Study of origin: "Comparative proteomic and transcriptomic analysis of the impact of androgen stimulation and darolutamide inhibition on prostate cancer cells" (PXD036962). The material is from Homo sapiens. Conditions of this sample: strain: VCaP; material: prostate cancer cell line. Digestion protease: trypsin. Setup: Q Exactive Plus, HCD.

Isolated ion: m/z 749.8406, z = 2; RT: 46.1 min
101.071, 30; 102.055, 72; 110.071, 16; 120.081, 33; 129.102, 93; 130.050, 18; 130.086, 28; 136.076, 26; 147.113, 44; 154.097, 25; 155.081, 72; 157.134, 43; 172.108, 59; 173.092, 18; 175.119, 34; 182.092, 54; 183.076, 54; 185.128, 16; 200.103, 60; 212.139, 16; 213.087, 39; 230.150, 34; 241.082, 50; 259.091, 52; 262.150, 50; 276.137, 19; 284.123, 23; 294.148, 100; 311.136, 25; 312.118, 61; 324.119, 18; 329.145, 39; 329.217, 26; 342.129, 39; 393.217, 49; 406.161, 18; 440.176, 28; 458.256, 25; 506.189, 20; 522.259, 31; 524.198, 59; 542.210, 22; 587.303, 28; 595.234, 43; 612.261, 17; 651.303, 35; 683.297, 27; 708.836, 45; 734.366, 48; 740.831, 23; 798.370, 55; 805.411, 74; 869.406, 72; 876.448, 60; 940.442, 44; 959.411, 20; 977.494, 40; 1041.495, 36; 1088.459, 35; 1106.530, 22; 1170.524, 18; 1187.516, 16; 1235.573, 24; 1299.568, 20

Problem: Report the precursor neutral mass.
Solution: Neutral mass = 2 × (m/z − 1.00728) = 1497.667 Da.

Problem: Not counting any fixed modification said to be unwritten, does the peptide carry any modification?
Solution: Yes, it bears oxidation on M12.

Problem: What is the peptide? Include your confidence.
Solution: QAEETAAFEEVM(+15.99)K (0.99)

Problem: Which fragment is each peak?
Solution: 147.11 -> y1; 294.15 -> y2; 393.22 -> y3; 522.26 -> y4; 651.30 -> y5; 798.37 -> y6; 869.41 -> y7; 940.44 -> y8; 1041.50 -> y9; 1170.52 -> y10; 1299.57 -> y11; 200.10 -> b2; 329.15 -> b3; 129.10 -> y1-H2O; 130.09 -> y1-NH3; 230.15 -> y2-CH4SO; 276.14 -> y2-H2O; 329.22 -> y3-CH4SO; 587.30 -> y5-CH4SO; 734.37 -> y6-CH4SO; 805.41 -> y7-CH4SO; 876.45 -> y8-CH4SO; 977.49 -> y9-CH4SO; 1106.53 -> y10-CH4SO; 1235.57 -> y11-CH4SO; 182.09 -> b2-H2O; 183.08 -> b2-NH3; 311.14 -> b3-H2O; 312.12 -> b3-NH3; 440.18 -> b4-H2O; 542.21 -> b5-NH3; 612.26 -> b6-H2O; 683.30 -> b7-H2O; 959.41 -> b9-H2O; 1088.46 -> b10-H2O; 1187.52 -> b11-H2O; 101.07 -> a1; 172.11 -> a2; 740.83 -> precursor-H2O^2; 155.08 -> internal TA-H2O; 173.09 -> internal TA; 241.08 -> internal EE-H2O; 259.09 -> internal EE; 406.16 -> internal FEE; 102.06 -> Imm-E; 120.08 -> Imm-F

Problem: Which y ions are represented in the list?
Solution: y1, y2, y3, y4, y5, y6, y7, y8, y9, y10 and y11.

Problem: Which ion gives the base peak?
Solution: You are looking at y2 at m/z 294.148, which corresponds to the last 2 residues (MK), charge 1+.